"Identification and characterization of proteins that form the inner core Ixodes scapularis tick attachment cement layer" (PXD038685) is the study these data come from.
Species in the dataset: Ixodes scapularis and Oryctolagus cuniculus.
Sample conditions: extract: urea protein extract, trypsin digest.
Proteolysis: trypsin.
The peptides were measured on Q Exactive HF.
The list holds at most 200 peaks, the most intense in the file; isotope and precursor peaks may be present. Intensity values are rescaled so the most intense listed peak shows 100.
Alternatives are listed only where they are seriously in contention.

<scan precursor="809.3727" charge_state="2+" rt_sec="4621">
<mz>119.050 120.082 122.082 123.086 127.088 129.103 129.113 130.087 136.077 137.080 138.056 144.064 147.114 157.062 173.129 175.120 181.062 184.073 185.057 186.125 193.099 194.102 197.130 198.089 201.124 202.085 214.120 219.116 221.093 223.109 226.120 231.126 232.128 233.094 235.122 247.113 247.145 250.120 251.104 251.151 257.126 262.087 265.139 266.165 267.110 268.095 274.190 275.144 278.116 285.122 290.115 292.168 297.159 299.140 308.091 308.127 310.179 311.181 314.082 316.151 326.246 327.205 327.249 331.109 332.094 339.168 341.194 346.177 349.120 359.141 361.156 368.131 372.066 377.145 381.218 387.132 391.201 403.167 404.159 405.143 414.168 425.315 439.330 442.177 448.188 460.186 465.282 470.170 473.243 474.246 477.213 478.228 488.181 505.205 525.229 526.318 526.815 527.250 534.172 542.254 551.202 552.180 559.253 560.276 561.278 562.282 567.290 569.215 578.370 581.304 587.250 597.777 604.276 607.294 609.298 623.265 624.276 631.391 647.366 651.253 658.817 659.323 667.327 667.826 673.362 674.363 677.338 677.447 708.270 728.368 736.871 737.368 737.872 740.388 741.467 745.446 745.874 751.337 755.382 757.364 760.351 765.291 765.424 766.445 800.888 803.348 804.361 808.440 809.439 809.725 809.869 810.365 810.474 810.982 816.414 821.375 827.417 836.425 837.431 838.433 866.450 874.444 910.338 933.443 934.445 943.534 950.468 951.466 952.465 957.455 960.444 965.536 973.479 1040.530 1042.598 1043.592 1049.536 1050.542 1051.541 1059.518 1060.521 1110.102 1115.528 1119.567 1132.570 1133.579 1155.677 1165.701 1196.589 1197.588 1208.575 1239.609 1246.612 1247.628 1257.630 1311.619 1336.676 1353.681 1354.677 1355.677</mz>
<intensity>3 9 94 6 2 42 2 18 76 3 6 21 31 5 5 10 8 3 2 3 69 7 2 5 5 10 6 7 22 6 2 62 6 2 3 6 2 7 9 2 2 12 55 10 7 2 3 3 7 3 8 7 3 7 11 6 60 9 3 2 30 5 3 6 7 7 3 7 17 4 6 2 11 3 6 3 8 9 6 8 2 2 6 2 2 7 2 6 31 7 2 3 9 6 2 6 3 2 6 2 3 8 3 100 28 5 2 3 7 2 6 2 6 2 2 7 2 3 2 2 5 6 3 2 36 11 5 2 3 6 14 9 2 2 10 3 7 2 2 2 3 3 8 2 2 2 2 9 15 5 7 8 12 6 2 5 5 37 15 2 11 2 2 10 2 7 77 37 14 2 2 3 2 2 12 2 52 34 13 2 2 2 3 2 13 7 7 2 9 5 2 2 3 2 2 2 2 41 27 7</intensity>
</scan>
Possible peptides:
  GYSNM[Oxidation]VNYISYYK, probability 99%
Modified residues: oxidation on M5
Bonds covered: 10 of 12
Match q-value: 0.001
Measured neutral mass: 1616.731 Da
Termini: one end was not made by the enzyme
Annotation: 560.276 -> y4+, 950.468 -> y7+, 136.077 -> Imm-Y, 193.099 -> a2+, 310.179 -> y2+, 1049.536 -> y8+, 129.103 -> y1-H2O+, 951.466 -> y7+ isotope, 836.425 -> y6+, 673.362 -> y5+, 1050.542 -> y8+ isotope, 473.243 -> y3+, 147.114 -> y1+, 561.278 -> y4+ isotope, 221.093 -> b2+, 130.087 -> y1-NH3+, 349.120 -> int SNM[Oxidation], 837.431 -> y6+ isotope, 952.465 -> y7+ 2nd isotope, 1051.541 -> y8+ 2nd isotope, 1132.570 -> y9-CH4SO+, 262.087 -> int NM[Oxidation], 674.363 -> y5+ isotope, 933.443 -> y7-NH3+, 202.085 -> int SN, 311.181 -> y2+ isotope, 251.104 -> int YS, 552.180 -> b5-NH3+, 290.115 -> b3-H2O+, 405.143 -> b4-NH3+, 391.201 -> int NYI, 474.246 -> y3+ isotope, 292.168 -> y2-H2O+, 219.116 -> int M[Oxidation]V-CO, 1133.579 -> y9-CH4SO+ isotope, 278.116 -> int NY, 250.120 -> int NY-CO, 194.102 -> a2+ isotope, 308.127 -> b3+, 247.113 -> int M[Oxidation]V, 223.109 -> int YS-CO, 604.276 -> b6-CH4SO+, 331.109 -> int SNM[Oxidation]-H2O, 404.159 -> b4-H2O+, 214.120 -> int VN, 361.156 -> int NM[Oxidation]V, 505.205 -> b5-CH4SO+, 201.124 -> int IS, 173.129 -> int IS-CO, 562.282 -> y4+ 2nd isotope, 137.080 -> Imm-Y isotope, 765.291 -> b7-NH3+, 186.125 -> int VN-CO, 1246.612 -> y10-CH4SO+, 184.073 -> int SN-H2O, 448.188 -> int SNM[Oxidation]V, 527.250 -> int YISY, 934.445 -> y7-NH3+ isotope, 651.253 -> b6-NH3+, 233.094 -> int YS-H2O, 838.433 -> y6+ 2nd isotope, 414.168 -> int SYY